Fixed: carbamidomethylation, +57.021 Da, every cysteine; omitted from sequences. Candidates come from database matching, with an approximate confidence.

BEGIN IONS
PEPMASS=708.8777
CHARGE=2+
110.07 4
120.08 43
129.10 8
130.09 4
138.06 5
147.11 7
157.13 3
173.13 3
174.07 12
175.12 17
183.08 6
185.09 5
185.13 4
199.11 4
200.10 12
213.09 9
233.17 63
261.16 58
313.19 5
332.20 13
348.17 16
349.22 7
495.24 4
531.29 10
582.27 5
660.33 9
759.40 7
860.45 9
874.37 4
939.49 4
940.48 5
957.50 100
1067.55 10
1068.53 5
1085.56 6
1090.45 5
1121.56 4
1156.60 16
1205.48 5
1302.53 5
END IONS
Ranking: {"FLAQPTVENLER": 0.99}
Chemical formula: C63H101N17O20
Theoretical neutral mass: 1415.7409 Da
Error: -0.0 ppm
Precursor neutral mass: 1415.741 Da
Order not shown by the fragments: F1-L2, N9-E11
Annotated peaks: [(120.08, "immonium F"), (157.13, "int. LA-CO"), (175.12, "y(1)"), (185.13, "int. LA"), (199.11, "int. PT"), (200.10, "int. AQ"), (233.17, "a(2)"), (261.16, "b(2)"), (313.19, "int. LAQ"), (332.20, "b(3)"), (531.29, "y(4)"), (660.33, "y(5)"), (759.40, "y(6)"), (860.45, "y(7)"), (939.49, "y(8)-H2O"), (940.48, "y(8)-NH3"), (957.50, "y(8)"), (1067.55, "y(9)-H2O"), (1068.53, "y(9)-NH3"), (1085.56, "y(9)"), (1156.60, "y(10)")]

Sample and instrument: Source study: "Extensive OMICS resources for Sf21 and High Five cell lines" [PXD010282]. Species listed for the study: Spodoptera frugiperda and Trichoplusia ni. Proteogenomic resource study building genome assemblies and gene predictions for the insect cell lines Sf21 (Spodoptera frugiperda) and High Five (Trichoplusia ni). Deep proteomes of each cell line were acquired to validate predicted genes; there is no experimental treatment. Sample details: strain: Sf21; material: cells; extract: tryptic peptides, high pH reversed-phase prefractionated; method: MaxQuant Andromeda peak list, HCD FTMS. Enzyme: trypsin. Fragments with a clear isotope pattern were recalculated as singly charged ions.